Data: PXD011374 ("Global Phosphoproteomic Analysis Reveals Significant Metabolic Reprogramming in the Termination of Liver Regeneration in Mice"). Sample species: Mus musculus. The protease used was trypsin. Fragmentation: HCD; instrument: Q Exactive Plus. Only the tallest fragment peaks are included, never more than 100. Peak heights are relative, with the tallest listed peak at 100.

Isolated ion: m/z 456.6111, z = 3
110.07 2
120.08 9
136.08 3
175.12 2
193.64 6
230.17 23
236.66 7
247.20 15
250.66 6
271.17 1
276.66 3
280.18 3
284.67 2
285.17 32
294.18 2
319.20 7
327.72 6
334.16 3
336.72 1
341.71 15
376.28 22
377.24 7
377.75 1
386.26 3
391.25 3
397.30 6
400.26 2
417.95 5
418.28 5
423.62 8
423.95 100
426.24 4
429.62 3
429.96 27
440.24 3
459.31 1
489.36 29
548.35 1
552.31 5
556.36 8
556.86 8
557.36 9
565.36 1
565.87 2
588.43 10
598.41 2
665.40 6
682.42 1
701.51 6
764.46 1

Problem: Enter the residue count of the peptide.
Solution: Peptide length = 7 residues.

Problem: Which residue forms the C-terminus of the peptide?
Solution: K, that is, lysine.

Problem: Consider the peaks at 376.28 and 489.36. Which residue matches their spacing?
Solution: The separation is 113.08, consistent with leucine or isoleucine (L/I) at residue mass 113.08.

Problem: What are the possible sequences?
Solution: [TMT6plex]-RNS[Phospho]LVLK[TMT6plex]
How sure: 0.99

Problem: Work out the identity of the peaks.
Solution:
193.64  b1 2+
230.17  intact tag
250.66  b2 2+
285.17  b3-H3PO4 2+
334.16  b3 2+
341.71  b4-H3PO4 2+
376.28  y1
391.25  b5-H3PO4 2+
423.95  prec-H3PO4 3+
440.24  b5 2+
489.36  y2
588.43  y3
682.42  b4-H3PO4
701.51  y4